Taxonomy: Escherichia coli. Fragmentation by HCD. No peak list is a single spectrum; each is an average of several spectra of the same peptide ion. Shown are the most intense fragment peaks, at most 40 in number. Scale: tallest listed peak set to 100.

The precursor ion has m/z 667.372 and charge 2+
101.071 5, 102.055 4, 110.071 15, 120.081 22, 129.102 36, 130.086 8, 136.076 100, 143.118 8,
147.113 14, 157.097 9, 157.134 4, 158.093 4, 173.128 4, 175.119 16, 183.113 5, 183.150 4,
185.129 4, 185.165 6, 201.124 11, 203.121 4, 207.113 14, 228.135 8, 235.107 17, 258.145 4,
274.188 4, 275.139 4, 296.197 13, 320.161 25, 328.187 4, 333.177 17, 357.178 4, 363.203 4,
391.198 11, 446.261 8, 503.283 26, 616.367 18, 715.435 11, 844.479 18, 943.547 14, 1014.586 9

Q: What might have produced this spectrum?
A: GVYAVEVLGLGEK
ID confidence: 99%
Next best: n/a

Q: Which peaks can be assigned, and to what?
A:
y1: 147.113
y3: 333.177
y4: 446.261
y5: 503.283
y6: 616.367
y7: 715.435
y8: 844.479
y9: 943.547
y10: 1014.586
b2: 157.097
b3: 320.161
b4: 391.198
y1-NH3: 130.086
y2-H2O: 258.145
a2: 129.102
a4: 363.203
int YA-CO: 207.113
int GLG: 228.135
int YA: 235.107
int VEV: 328.187
int GLGE: 357.178
Imm-E: 102.055
Imm-Y: 136.076